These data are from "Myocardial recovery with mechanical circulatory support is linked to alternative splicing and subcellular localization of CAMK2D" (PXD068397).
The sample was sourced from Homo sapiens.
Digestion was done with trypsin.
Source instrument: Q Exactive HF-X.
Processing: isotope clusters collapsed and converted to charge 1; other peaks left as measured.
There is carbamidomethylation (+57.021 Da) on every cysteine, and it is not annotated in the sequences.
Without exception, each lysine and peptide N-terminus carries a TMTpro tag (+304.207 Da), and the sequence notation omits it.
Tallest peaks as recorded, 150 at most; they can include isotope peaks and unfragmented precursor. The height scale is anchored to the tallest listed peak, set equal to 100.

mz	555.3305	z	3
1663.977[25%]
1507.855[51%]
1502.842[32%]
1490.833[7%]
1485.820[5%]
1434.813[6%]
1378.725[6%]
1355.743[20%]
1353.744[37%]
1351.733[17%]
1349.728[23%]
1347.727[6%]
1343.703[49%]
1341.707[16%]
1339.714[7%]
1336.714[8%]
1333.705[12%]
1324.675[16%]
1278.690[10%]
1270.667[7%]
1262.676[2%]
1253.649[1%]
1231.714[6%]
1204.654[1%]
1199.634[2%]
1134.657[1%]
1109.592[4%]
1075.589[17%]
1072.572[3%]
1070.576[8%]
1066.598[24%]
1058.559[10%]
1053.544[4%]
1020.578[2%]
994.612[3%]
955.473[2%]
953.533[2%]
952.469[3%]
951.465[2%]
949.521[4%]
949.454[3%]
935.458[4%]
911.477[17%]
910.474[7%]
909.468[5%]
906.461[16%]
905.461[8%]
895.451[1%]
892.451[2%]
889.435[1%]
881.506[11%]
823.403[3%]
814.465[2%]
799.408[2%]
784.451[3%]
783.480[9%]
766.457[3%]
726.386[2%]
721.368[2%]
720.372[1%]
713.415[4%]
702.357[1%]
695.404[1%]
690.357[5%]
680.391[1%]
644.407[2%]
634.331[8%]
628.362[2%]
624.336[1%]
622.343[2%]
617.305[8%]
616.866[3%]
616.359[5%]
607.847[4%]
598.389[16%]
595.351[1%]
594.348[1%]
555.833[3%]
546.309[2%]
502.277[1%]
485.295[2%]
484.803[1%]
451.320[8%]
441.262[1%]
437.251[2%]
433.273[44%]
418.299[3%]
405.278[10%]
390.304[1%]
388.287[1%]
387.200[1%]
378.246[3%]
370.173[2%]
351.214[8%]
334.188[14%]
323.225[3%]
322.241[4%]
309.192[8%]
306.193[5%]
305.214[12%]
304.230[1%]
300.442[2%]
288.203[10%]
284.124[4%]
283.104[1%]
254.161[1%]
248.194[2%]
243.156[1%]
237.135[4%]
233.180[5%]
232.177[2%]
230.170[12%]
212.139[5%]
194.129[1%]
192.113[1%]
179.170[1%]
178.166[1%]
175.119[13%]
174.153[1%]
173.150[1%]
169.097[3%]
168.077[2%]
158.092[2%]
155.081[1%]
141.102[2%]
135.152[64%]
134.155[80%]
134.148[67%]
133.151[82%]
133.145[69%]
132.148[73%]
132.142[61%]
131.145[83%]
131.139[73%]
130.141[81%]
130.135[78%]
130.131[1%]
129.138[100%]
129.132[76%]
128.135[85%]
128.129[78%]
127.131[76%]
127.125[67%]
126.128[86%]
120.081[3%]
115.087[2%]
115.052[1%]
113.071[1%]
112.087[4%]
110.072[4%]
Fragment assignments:
- 451.320: y1 +K
- 598.389: y2 +F
- 713.415: y3 +D
- 784.451: y4 +A
- 881.506: y5 +P
- 1134.657: y7 +PR
- 1231.714: y8 +P
- 616.359: y8^2
- 433.273: b1 +Q
- 783.480: b4 +PPR
- 1066.598: b7 +PAD
- 695.404: y3-H2O
- 1020.578: y6-NH3
- 607.847: y8-NH3^2
- 766.457: b4-NH3
- 405.278: a1
- 1663.977: prec
- 112.087: Imm-R-NH3
- 120.081: Imm-F
- 305.214: whole tag
- 126.128: reporter ion
- 127.125: reporter ion
- 127.131: reporter ion
- 128.129: reporter ion
- 128.135: reporter ion
- 129.132: reporter ion
- 129.138: reporter ion
- 130.131: reporter ion
- 130.135: reporter ion
- 130.141: reporter ion
- 131.139: reporter ion
- 131.145: reporter ion
- 132.142: reporter ion
- 132.148: reporter ion
- 133.145: reporter ion
- 133.151: reporter ion
- 134.148: reporter ion
- 134.155: reporter ion
- 135.152: reporter ion
- 616.866: y8^2+i
Sequence: QPPRPADFK
Conf.: 99%
Modified residues: only the fixed ones; Mass error: -0.4 ppm; Intensity explained: 70%; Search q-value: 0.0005; Stretches of unproven order: P3-R4